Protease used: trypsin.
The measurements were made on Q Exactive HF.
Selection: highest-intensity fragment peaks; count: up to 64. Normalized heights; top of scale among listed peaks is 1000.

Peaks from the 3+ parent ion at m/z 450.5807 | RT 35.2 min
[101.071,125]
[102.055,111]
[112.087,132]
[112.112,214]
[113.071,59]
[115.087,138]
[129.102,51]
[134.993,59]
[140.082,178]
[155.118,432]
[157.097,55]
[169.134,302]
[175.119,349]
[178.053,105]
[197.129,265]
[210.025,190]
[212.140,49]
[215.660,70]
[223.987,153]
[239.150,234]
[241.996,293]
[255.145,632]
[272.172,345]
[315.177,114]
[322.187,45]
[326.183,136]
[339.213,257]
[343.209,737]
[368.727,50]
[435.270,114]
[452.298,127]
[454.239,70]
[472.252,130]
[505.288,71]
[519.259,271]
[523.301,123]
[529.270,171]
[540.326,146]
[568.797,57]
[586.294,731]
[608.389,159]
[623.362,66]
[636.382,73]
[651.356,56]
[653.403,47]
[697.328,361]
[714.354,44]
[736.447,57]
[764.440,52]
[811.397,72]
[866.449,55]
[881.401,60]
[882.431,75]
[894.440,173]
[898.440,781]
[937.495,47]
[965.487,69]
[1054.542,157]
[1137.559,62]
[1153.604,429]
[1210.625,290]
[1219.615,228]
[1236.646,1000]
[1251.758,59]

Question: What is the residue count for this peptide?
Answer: Its length is 12 residues.

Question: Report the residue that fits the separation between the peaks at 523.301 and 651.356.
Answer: Subtraction gives 128.055, which matches the residue mass of glutamine (Q) (128.059).

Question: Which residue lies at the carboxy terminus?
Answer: Arginine (R).

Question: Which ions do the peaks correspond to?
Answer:
- y1 +R, 175.119
- y2 +P, 272.172
- y5 +GPP, 523.301
- y6 +Q, 651.356
- y6^2+, 326.183
- y8 +EN, 894.440
- b3 +VRS, 343.209
- y2-NH3, 255.145
- b2-NH3, 239.150
- b8-H2O, 866.449
- immonium Q, 101.071
- immonium E, 102.055
- immonium R-NH3, 112.087

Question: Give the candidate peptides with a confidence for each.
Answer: VRSLENQGPPPR, 99%

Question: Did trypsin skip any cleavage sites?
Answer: n = 1; after R2.

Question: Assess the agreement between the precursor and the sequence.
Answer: Referenced to the computed m/z of 450.5810, the error is -0.6 ppm.